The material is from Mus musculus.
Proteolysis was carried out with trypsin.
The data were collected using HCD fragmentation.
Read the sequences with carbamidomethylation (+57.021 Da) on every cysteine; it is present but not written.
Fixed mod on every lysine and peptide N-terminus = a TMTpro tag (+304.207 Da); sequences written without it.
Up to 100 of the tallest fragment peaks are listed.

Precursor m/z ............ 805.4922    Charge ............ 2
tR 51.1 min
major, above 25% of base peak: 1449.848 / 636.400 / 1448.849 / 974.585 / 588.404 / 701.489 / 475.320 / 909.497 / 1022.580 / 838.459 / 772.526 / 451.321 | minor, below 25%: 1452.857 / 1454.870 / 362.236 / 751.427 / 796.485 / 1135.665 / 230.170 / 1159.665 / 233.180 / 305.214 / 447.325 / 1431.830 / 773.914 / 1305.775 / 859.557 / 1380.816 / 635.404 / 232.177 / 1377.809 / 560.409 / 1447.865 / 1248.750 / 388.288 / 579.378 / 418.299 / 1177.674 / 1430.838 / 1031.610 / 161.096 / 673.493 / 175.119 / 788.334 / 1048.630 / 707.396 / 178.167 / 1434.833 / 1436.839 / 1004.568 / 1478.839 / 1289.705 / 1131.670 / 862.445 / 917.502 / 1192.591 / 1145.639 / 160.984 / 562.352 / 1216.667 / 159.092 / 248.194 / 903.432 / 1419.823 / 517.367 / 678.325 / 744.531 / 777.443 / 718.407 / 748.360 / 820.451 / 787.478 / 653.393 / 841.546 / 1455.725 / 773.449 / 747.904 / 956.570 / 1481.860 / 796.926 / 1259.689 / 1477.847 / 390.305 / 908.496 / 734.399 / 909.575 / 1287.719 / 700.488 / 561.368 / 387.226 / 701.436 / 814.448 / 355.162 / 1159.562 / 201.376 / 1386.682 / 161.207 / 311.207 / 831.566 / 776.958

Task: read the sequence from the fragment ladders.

The uncharged mass of the precursor at m/z 805.4922 (2+) is 1608.970 Da.

With water plus a proton (19.018) as the starting point, the y ladder from the C-terminus reads:
y1 451.321: +432.303 = K(+304.21)
y2 579.378: +128.057 = Q
y3 636.400: +57.022 = G
y4 751.427: +115.027 = D
y5 838.459: +87.032 = S
y6 909.497: +71.038 = A
y7 1022.580: +113.083 = L/I
y8 1135.665: +113.085 = L/I
y9 1248.750: +113.085 = L/I
Last y ion to MH+: 361.23 = G with the terminal +304.21

b series from the N-terminal end, starting value H+ (1.007):
b1 362.236: +361.229 = G with the terminal +304.21
b2 475.320: +113.084 = L/I
b3 588.404: +113.084 = L/I
b4 701.489: +113.085 = L/I
b5 772.526: +71.037 = A
b6 859.557: +87.031 = S
b7 974.585: +115.028 = D
b8 1031.610: +57.025 = G
b9 1159.665: +128.055 = Q
Final b -> MH+ less water: 432.30 = K(+304.21)

Match = GLILASDGQK, mass (calc.) = 1608.970 Da. The mass differences alone cannot distinguish L from I.

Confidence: high, 99%
Peak annotations: 636.40 [y3], 974.59 [b7], 588.40 [b3], 701.49 [b4], 475.32 [b2], 909.50 [y6], 1022.58 [y7], 838.46 [y5], 772.53 [b5], 451.32 [y1], 362.24 [b1], 751.43 [y4], 796.49 [precursor-H2O++], 1135.67 [y8], 1159.67 [b9], 305.21 [intact tag], 447.33 [a2], 859.56 [b6], 560.41 [a3], 1248.75 [y9], 579.38 [y2], 1031.61 [b8], 673.49 [a4], 1004.57 [y7-H2O], 1131.67 [a9], 562.35 [y2-NH3], 744.53 [a5], 820.45 [y5-H2O], 841.55 [b6-H2O], 956.57 [b7-H2O], 734.40 [y4-NH3], 561.37 [y2-H2O], 831.57 [a6]